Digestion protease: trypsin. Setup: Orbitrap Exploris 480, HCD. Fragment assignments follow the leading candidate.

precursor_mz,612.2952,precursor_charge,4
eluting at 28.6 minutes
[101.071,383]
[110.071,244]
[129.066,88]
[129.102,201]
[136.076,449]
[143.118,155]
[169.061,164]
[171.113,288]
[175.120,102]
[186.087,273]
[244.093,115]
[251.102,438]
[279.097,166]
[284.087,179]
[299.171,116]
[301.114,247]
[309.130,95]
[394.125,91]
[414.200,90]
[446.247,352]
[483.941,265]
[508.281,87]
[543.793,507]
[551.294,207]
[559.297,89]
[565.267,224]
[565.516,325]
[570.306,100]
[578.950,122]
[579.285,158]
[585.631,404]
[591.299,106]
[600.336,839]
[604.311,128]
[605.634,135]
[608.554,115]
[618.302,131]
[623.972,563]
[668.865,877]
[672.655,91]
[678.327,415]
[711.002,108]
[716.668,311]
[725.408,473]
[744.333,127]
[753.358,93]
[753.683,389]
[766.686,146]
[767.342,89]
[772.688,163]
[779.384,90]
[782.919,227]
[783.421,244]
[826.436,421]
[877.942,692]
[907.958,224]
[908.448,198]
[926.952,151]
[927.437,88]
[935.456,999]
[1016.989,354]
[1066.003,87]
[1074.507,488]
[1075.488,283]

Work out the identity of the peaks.
y1 at 175.120 | y4 at 559.297 | y8^2 at 508.281 | y9^2 at 543.793 | y10^2 at 600.336 | y11^2 at 668.865 | y11^3 at 446.247 | y12^2 at 725.408 | y12^3 at 483.941 | y13^2 at 782.919 | y14^2 at 826.436 | y14^3 at 551.294 | y15^2 at 877.942 | y15^3 at 585.631 | y16^2 at 935.456 | y16^3 at 623.972 | y17^2 at 1016.989 | y17^3 at 678.327 | y18^2 at 1074.507 | y18^3 at 716.668 | b2 at 171.113 | b3 at 299.171 | b4 at 414.200 | a2 at 143.118 | internal GQ at 186.087 | internal QD at 244.093 | internal DY-CO at 251.102 | internal DY at 279.097 | internal GQD at 301.114 | internal DYD at 394.125 | immonium Q at 101.071 | immonium H at 110.071 | immonium Y at 136.076 | y13^2 13C at 783.421

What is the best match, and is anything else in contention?
LGQDYDCSDIHLAVNSRPTWR
ID confidence: 99%

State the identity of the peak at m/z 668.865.
m/z 668.865 = y11^2; the last 11 residues (HLAVNSRPTWR), charge 2+.

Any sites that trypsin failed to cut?
No, none.

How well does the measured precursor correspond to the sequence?
A theoretical m/z of 612.2947 puts the error at +0.9 ppm.

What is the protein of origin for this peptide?
Twitching motility protein (Amuc_0165, B2ULW5), residues 15 to 35.